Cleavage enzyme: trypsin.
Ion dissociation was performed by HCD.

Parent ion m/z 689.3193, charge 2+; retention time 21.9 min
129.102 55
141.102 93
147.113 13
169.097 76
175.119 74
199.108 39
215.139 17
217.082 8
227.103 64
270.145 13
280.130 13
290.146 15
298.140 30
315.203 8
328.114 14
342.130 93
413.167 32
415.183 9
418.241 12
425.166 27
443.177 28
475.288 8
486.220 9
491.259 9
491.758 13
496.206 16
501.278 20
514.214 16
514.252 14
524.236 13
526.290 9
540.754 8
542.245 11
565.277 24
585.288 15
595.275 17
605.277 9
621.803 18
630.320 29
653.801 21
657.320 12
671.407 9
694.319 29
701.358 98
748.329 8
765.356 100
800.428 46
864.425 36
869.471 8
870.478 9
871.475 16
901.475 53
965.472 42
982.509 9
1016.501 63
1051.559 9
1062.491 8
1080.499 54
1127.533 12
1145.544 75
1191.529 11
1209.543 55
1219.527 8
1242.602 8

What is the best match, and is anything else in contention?
APEDTVAEM[+15.9949]KDR (near certain, 99%)

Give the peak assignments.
{"141.102": "a2", "169.097": "b2", "175.119": "y1", "199.108": "internal-PE-CO", "217.082": "internal-DT", "227.103": "internal-PE", "270.145": "a3", "280.130": "b3-H2O", "290.146": "y2", "298.140": "b3", "342.130": "internal-PED", "413.167": "b4", "418.241": "y3", "443.177": "internal-PEDT", "486.220": "a5", "496.206": "b5-H2O", "501.278": "y4-CH4SO", "514.214": "b5", "540.754": "y9^2", "542.245": "internal-PEDTV", "565.277": "y4", "595.275": "b6-H2O", "605.277": "y10^2", "621.803": "y11-CH4SO^2", "630.320": "y5-CH4SO", "653.801": "y11^2", "657.320": "precursor-CH4SO^2", "694.319": "y5", "701.358": "y6-CH4SO", "748.329": "y6-NH3", "765.356": "y6", "800.428": "y7-CH4SO", "864.425": "y7", "901.475": "y8-CH4SO", "965.472": "y8", "1016.501": "y9-CH4SO", "1062.491": "y9-H2O", "1080.499": "y9", "1145.544": "y10-CH4SO", "1191.529": "y10-H2O", "1209.543": "y10", "1242.602": "y11-CH4SO"}

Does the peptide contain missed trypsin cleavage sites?
Yes: after K10 (1 in all).

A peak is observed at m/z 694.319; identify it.
Peak m/z 694.319 -> y5: the last 5 residues (EMKDR), charge 1+.

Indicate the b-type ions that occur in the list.
b2, b3, b4 and b5.

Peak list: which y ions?
y1, y2, y3, y4, y5, y6, y7, y8, y9, y10 and y11.